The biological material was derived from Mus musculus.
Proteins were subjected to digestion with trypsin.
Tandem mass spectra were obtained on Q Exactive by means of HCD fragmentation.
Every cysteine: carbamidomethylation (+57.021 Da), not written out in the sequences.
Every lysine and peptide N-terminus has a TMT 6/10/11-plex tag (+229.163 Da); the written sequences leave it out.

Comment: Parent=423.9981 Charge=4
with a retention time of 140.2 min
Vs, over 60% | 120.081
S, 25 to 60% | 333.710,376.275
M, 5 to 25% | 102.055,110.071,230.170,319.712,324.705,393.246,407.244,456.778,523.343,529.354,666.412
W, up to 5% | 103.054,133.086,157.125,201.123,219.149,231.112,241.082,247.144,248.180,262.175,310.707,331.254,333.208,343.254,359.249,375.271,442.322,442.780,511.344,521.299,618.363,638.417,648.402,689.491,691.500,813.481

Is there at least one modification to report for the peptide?
Nope.

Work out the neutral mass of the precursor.
It comes to 1691.963 Da, via (m/z − 1.00728) × 4.

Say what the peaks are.
y1 at 376.275, y2 at 523.343, y2²⁺ at 262.175, b1 at 343.254, b2 at 442.322, b3 at 529.354, b4 at 666.412, b4²⁺ at 333.710, b5 at 813.481, b5²⁺ at 407.244, b6²⁺ at 456.778, b7²⁺ at 521.299, y1-NH3 at 359.249, b3-H2O at 511.344, b4-H2O at 648.402, b4-H2O²⁺ at 324.705, a4 at 638.417, FV-CO internal at 219.149, FV internal at 247.144, E immonium at 102.055, H immonium at 110.071, F immonium at 120.081, intact tag at 230.170

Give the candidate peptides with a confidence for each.
1. LVSHFVEEFK [almost certain]

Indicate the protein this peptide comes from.
Heat shock 70 kDa protein 1-like (Hspa1l, P16627), residues 239 to 248 (shared; other genes: 7).